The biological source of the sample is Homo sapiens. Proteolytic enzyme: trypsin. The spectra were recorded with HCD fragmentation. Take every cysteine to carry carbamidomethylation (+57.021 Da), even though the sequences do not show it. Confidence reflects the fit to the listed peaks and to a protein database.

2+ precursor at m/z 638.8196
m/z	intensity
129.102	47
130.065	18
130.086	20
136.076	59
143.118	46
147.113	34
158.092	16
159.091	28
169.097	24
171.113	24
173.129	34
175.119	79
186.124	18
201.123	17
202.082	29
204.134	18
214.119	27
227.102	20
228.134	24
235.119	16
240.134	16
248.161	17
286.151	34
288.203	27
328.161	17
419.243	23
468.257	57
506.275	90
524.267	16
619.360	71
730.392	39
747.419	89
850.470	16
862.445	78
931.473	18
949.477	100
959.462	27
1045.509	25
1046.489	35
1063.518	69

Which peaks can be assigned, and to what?
y1 175.12, y2 288.20, y3 419.24, y4 506.28, y5 619.36, y6 747.42, y7 862.45, y8 949.48, y9 1063.52, b2 214.12, b3 328.16, y1-NH3 158.09, y6-NH3 730.39, y8-H2O 931.47, y9-H2O 1045.51, y9-NH3 1046.49, a2 186.12, internal LS-CO 173.13, internal LS 201.12, internal NS 202.08, internal LN 228.13

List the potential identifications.
(+43.01)-GLNSDQLSMLR (prob. 0.99)